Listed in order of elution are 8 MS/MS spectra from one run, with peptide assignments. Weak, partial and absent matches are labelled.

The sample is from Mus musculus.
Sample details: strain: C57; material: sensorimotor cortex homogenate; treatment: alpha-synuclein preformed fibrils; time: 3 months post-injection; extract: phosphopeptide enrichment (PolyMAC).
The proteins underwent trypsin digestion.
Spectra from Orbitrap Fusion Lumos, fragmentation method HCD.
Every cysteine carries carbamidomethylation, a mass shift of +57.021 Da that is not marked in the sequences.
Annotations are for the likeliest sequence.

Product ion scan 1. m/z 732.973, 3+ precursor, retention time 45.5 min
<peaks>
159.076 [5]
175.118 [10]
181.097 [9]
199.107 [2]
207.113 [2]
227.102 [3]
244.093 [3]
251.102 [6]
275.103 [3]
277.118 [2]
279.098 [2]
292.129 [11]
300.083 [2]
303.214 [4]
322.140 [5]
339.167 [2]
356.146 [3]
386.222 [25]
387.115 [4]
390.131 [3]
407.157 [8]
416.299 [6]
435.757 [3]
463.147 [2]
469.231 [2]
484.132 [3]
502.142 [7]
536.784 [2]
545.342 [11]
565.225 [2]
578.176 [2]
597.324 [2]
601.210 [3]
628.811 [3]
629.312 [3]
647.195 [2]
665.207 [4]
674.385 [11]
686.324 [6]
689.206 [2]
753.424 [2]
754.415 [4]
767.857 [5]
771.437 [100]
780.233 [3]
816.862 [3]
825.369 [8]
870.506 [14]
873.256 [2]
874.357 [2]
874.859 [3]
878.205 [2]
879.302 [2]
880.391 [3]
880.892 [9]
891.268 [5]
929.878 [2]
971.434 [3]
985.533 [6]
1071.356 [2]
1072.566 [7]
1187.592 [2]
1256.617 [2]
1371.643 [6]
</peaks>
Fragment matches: 175.118 -> y(1) +R | 303.214 -> y(2) +K | 416.299 -> y(3) +L | 545.342 -> y(4) +E | 674.385 -> y(5) +E | 771.437 -> y(6) +P | 386.222 -> y(6)++ | 870.506 -> y(7) +V | 435.757 -> y(7)++ | 985.533 -> y(8) +D | 1072.566 -> y(9) +S | 536.784 -> y(9)++ | 1187.592 -> y(10) +D | 874.357 -> y(14)++ | 159.076 -> b(2) +SA | 322.140 -> b(3) +Y | 565.225 -> b(5) +QD | 753.424 -> y(6)-H2O | 754.415 -> y(6)-NH3 | 1256.617 -> y(11)-H3PO4 | 628.811 -> y(11)-H3PO4++ | 1371.643 -> y(12)-H3PO4 | 686.324 -> y(12)-H3PO4++ | 767.857 -> y(13)-H3PO4++ | 825.369 -> y(14)-H3PO4++ | 929.878 -> y(15)-NH3++ | 199.107 -> internal PE-CO | 227.102 -> internal PE | 244.093 -> internal QD | 251.102 -> internal DY-CO | 279.098 -> internal DY | 292.129 -> internal YQ | 356.146 -> internal PEE | 407.157 -> internal YQD | 469.231 -> internal PEEL | 597.324 -> internal PEELK | 629.312 -> y(11)-H3PO4++ iso1 | 874.859 -> y(14)++ iso1
Candidate: SAYQDYDS(+79.97)DSDVPEELKR (near certain, 99%)

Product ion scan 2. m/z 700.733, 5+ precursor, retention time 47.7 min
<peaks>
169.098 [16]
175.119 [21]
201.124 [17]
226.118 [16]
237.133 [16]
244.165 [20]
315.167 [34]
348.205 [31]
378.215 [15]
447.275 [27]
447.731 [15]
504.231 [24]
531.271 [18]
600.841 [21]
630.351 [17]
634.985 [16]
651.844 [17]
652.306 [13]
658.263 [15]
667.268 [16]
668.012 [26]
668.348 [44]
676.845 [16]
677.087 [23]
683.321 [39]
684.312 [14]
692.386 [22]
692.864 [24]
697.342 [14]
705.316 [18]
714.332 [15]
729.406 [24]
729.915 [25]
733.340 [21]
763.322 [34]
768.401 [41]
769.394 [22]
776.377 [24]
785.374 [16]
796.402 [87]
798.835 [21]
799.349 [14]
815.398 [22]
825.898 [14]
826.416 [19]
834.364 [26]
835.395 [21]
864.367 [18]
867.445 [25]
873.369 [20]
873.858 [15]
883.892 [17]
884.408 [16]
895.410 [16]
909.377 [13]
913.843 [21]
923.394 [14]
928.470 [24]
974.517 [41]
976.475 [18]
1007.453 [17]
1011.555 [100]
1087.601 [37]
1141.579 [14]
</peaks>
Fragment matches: 175.119 -> y(1) +R | 776.377 -> y(7) | 763.322 -> y(14)++ | 798.835 -> y(15)++ +A | 834.364 -> y(16)++ +A | 883.892 -> y(17)++ +V | 683.321 -> b(6) | 796.402 -> b(7) +L | 531.271 -> b(10)++ +PPA | 867.445 -> b(18)++ | 714.332 -> y(14)-H3PO4++ | 785.374 -> y(16)-H3PO4++ | 237.133 -> b(2)-NH3 | 768.401 -> a(7) | 697.342 -> parent-NH3^5 | 315.167 -> internal AAAT
Candidate: RPGNEELPPAAATGATSLVAAPHSSSSS(+79.97)PSKDSSR (long shot, 30%) or RPGNEELPPAAATGATSLVAAPHSSSSSPS(+79.97)KDSSR (long shot, 15%) or RPGNEELPPAAATGATSLVAAPHSSSSSPSKDSS(+79.97)R (long shot, 10%) or RPGNEELPPAAATGATSLVAAPHSSSSSPSKDS(+79.97)SR (long shot, 10%) or something unlisted (long shot, 35%)
Same sequence; the site is what is uncertain.

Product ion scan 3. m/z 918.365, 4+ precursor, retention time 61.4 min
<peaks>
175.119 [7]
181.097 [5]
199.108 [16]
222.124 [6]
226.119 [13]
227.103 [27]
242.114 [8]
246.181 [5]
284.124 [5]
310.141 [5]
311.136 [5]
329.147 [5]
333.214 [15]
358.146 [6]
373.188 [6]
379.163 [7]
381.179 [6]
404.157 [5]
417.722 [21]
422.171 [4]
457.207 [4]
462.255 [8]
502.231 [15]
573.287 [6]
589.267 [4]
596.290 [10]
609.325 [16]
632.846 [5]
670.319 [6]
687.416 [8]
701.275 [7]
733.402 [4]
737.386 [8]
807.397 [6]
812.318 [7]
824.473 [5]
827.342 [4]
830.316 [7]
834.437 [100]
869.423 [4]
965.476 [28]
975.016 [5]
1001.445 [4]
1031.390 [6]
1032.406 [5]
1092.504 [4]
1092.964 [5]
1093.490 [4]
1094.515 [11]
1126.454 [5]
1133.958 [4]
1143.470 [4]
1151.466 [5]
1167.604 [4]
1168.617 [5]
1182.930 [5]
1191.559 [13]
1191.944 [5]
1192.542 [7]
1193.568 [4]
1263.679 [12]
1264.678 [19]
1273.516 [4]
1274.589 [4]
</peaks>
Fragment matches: 246.181 -> y(2) +VK | 333.214 -> y(3) +S | 462.255 -> y(4) +E | 609.325 -> y(5) +F | 737.386 -> y(6) +Q | 834.437 -> y(7) +P | 417.722 -> y(7)++ | 965.476 -> y(8) +M | 1094.515 -> y(9) +E | 596.290 -> y(10)++ +P | 242.114 -> b(3) +GPS | 329.147 -> b(4) +S | 457.207 -> b(5) +Q | 701.275 -> b(7) +ED | 830.316 -> b(8) +E | 1031.390 -> b(11) +SGG | 1273.516 -> b(13) +LE | 1092.964 -> y(19)-H3PO4++ | 311.136 -> b(4)-H2O | 1126.454 -> b(12)-H2O | 199.108 -> internal PE-CO | 226.119 -> internal PQ | 227.103 -> internal PE | 358.146 -> internal PEM | 373.188 -> internal PQF | 502.231 -> internal PQFE
Candidate: GPSSQEDESGGLEDS(+79.97)PDRGACST(+79.97)PEMPQFESVK (toss-up, 55%) or GPSSQEDESGGLEDS(+79.97)PDRGACS(+79.97)TPEMPQFESVK (long shot, 30%) or GPSSQEDESGGLEDSPDRGACS(+79.97)T(+79.97)PEMPQFESVK (long shot, 15%)
Same sequence; the site is what is uncertain.

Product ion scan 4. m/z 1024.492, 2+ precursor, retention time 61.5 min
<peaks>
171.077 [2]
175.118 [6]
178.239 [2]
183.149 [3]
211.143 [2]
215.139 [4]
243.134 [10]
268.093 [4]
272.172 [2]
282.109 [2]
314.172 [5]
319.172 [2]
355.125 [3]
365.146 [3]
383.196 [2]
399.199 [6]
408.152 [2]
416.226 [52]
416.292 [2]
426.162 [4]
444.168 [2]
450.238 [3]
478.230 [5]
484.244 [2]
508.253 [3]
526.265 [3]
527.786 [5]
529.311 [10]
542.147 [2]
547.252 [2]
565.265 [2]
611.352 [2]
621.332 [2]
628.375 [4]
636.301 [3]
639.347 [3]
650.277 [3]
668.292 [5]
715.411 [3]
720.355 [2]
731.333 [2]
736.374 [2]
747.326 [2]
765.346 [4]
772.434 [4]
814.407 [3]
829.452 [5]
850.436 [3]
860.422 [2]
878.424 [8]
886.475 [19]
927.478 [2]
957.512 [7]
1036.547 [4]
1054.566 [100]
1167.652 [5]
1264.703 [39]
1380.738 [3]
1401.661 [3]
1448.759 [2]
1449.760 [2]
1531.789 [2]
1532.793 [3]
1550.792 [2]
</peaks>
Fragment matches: 175.118 -> y(1) +R | 319.172 -> y(3) +GS | 416.226 -> y(4) +P | 529.311 -> y(5) +L | 628.375 -> y(6) +V | 715.411 -> y(7) +S | 772.434 -> y(8) +G | 829.452 -> y(9) +G | 886.475 -> y(10) +G | 957.512 -> y(11) +A | 1054.566 -> y(12) +P | 527.786 -> y(12)++ | 1167.652 -> y(13) +L | 1264.703 -> y(14) +P | 243.134 -> b(2) +LE | 314.172 -> b(3) +A | 399.199 -> y(4)-NH3 | 611.352 -> y(6)-NH3 | 1036.547 -> y(12)-H2O | 1448.759 -> y(16)-H3PO4 | 383.196 -> b(4)-H2O | 484.244 -> b(5)-H2O | 215.139 -> a(2) | 183.149 -> internal PL-CO | 211.143 -> internal PL | 1449.760 -> y(16)-H3PO4 iso1
Candidate: LEASTS(+79.97)DPLPAGGGSVLPGSR (toss-up, 55%) or LEAS(+79.97)TSDPLPAGGGSVLPGSR (long shot, 30%) or LEAST(+79.97)SDPLPAGGGSVLPGSR (long shot, 15%)
Same sequence; the site is what is uncertain.

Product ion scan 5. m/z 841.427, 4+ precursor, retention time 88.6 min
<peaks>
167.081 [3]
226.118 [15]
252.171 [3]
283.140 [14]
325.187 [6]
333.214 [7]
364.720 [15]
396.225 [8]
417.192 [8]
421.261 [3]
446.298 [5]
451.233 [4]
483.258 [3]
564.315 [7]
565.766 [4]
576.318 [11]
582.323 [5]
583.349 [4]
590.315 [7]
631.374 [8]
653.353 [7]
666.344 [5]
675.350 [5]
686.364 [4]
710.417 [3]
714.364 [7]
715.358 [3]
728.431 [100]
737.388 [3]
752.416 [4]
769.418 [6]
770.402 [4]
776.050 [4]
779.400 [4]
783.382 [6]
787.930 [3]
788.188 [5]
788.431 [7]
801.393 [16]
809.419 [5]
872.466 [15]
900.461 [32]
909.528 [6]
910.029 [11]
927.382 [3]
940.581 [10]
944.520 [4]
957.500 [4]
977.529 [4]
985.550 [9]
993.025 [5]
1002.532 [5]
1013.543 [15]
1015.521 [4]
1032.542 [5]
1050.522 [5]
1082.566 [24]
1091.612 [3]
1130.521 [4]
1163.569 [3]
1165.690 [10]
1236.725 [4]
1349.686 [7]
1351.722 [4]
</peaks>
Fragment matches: 333.214 -> y(3) +SVK | 446.298 -> y(4) +L | 631.374 -> y(6) +GQ | 728.431 -> y(7) +P | 364.720 -> y(7)++ | 421.261 -> y(8)++ +L | 940.581 -> y(9) +V | 1165.690 -> y(11) +PQ | 583.349 -> y(11)++ | 1236.725 -> y(12) +A | 909.528 -> y(18)++ | 993.025 -> y(19)++ +S(+79.97) | 417.192 -> b(3) +MER | 714.364 -> b(6) +PSI | 801.393 -> b(7) +S | 900.461 -> b(8) +V | 1013.543 -> b(9) +I | 710.417 -> y(7)-H2O | 783.382 -> b(7)-H2O | 1082.566 -> b(10)-H3PO4 | 590.315 -> b(11)-H3PO4++ | 1050.522 -> b(20)-H3PO4++ | 686.364 -> a(6) | 872.466 -> a(8) | 985.550 -> a(9) | 226.118 -> internal PQ | 283.140 -> internal PGQ | 325.187 -> internal PQV | 396.225 -> internal APQV | 483.258 -> internal PGQLS | 582.323 -> internal PGALKD | 910.029 -> y(18)++ iso1
Candidate: MERPSISVIS(+79.97)PTS(+79.97)PGALKDAPQVLPGQLSVK (very likely, 95%)

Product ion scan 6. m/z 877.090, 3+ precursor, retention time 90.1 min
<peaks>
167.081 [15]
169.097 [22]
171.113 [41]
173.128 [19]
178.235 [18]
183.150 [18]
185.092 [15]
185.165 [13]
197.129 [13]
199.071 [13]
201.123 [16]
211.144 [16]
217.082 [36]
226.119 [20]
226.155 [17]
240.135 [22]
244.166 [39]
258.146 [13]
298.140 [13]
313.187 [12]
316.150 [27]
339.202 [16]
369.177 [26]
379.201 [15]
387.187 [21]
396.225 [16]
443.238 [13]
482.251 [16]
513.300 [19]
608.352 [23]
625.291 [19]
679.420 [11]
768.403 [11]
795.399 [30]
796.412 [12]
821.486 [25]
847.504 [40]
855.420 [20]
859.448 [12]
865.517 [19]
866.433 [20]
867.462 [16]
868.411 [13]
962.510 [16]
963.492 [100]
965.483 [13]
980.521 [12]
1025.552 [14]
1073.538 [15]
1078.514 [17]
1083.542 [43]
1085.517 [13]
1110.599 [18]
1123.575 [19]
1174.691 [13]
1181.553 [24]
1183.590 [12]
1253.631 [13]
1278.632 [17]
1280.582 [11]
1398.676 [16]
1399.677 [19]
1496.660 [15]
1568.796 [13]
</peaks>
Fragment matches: 244.166 -> y(2) +PK | 625.291 -> y(5) +LTS(+79.97) | 795.399 -> y(7) +GL | 866.433 -> y(8) +A | 963.492 -> y(9) +P | 482.251 -> y(9)++ | 1078.514 -> y(10) +D | 1278.632 -> y(12) +SL | 171.113 -> b(2) +AV | 258.146 -> b(3) +S | 387.187 -> b(4) +E | 226.155 -> y(2)-H2O | 313.187 -> y(3)-H3PO4 | 865.517 -> y(9)-H3PO4 | 240.135 -> b(3)-H2O | 369.177 -> b(4)-H2O | 1253.631 -> b(12)-H3PO4 | 1568.796 -> b(15)-H3PO4 | 226.119 -> internal PAG | 298.140 -> internal VSE-H2O | 316.150 -> internal VSE | 339.202 -> internal PAGL
Candidate: AVSEVS(+79.97)INRSLDSLDPAGLLTS(+79.97)PK (toss-up, 55%) or AVSEVSINRS(+79.97)LDSLDPAGLLTS(+79.97)PK (long shot, 35%) or AVSEVSINRSLDS(+79.97)LDPAGLLTS(+79.97)PK (long shot, 10%)
Same sequence; the site is what is uncertain.

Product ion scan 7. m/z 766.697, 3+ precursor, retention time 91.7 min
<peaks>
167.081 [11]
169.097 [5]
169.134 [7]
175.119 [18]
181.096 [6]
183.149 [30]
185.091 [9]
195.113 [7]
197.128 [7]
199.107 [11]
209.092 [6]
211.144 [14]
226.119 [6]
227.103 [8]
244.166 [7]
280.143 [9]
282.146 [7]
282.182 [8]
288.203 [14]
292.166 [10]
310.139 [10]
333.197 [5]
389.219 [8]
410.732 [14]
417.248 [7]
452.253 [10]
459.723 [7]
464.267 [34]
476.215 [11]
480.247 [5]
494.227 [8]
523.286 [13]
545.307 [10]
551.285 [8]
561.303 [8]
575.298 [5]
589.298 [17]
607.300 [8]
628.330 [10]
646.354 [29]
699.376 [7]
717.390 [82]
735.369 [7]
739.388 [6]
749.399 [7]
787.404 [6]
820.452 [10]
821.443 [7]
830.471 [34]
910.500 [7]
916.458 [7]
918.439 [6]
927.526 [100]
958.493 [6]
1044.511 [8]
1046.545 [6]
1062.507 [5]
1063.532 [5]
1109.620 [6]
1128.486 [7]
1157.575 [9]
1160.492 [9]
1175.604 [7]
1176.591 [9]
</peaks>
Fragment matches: 175.119 -> y(1) +R | 288.203 -> y(2) +L | 417.248 -> y(3) +E | 545.307 -> y(4) +Q | 646.354 -> y(5) +T | 717.390 -> y(6) +A | 830.471 -> y(7) +I | 927.526 -> y(8) +P | 464.267 -> y(8)++ | 227.103 -> b(2) +EP | 699.376 -> y(6)-H2O | 910.500 -> y(8)-NH3 | 1109.620 -> y(10)-H3PO4 | 209.092 -> b(2)-H2O | 310.139 -> b(3)-H3PO4 | 494.227 -> b(5)-H3PO4 | 1160.492 -> b(11)-H3PO4 | 199.107 -> a(2) | 167.081 -> internal PS-H2O | 183.149 -> internal LP-CO | 185.091 -> internal PS | 211.144 -> internal LP | 282.182 -> internal PIA
Candidate: EPT(+79.97)PSIASDIS(+79.97)LPIATQELR (long shot, 35%) or EPT(+79.97)PSIAS(+79.97)DISLPIATQELR (long shot, 25%) or EPTPSIAS(+79.97)DIS(+79.97)LPIATQELR (long shot, 15%) or EPTPS(+79.97)IASDIS(+79.97)LPIATQELR (long shot, 10%)
Same sequence; the site is what is uncertain.

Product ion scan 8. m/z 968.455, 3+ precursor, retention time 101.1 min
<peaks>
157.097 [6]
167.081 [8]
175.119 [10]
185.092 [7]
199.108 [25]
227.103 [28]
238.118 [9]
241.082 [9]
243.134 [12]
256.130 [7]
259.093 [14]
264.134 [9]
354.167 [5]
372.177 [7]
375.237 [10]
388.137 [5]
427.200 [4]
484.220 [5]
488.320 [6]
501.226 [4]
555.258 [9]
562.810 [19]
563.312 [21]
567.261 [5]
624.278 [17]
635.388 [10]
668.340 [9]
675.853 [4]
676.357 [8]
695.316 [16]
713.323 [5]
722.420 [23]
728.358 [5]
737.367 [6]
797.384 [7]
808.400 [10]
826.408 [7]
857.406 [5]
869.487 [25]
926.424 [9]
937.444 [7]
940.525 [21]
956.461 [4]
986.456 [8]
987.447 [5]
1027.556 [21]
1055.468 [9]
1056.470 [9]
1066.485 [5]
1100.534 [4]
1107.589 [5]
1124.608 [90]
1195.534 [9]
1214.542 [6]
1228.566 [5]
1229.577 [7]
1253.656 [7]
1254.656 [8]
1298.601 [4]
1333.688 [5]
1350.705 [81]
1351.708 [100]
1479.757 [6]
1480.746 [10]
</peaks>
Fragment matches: 175.119 -> y(1) +R | 375.237 -> y(3) +SL | 488.320 -> y(4) +L | 635.388 -> y(5) +F | 722.420 -> y(6) +S | 869.487 -> y(7) +F | 940.525 -> y(8) +A | 1027.556 -> y(9) +S | 1124.608 -> y(10) +P | 562.810 -> y(10)++ | 1253.656 -> y(11) +E | 1350.705 -> y(12) +P | 675.853 -> y(12)++ | 1479.757 -> y(13) +E | 1107.589 -> y(10)-NH3 | 1333.688 -> y(12)-NH3 | 713.323 -> b(8)-H3PO4 | 826.408 -> b(9)-H3PO4 | 157.097 -> internal PS-CO | 167.081 -> internal PS-H2O | 185.092 -> internal PS | 199.108 -> internal EP-CO | 227.103 -> internal EP | 238.118 -> internal PSA-H2O | 241.082 -> internal EE-H2O | 243.134 -> internal LE | 256.130 -> internal PSA | 259.093 -> internal EE | 354.167 -> internal LEE-H2O | 372.177 -> internal LEE | 388.137 -> internal EEE | 563.312 -> y(10)++ iso1 | 1254.656 -> y(11) iso1 | 1351.708 -> y(12) iso1
Candidate: ASS(+79.97)PPYGALEEELEPEPSAFSFLSLR (likely, 75%) or AS(+79.97)SPPYGALEEELEPEPSAFSFLSLR (long shot, 25%)
Same sequence; the site is what is uncertain.